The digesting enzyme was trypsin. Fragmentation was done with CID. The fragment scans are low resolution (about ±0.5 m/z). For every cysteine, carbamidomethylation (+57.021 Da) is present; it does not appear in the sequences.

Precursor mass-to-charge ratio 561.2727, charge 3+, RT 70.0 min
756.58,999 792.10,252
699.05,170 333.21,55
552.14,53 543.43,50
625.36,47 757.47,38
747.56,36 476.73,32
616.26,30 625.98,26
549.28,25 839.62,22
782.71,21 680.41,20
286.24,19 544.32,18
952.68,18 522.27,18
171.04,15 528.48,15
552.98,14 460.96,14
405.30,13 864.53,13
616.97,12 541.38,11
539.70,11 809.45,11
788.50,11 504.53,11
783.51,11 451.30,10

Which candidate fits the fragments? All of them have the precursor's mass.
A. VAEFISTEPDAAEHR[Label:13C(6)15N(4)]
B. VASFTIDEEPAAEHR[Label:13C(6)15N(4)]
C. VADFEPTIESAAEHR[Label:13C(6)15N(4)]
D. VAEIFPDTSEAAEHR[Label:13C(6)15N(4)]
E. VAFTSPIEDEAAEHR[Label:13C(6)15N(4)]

Answer: C

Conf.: 99%
Ion assignments:
756.58 → y13++
792.10 → y14++
699.05 → y12++
625.36 → y11++
747.56 → y13-H2O++
809.45 → y7+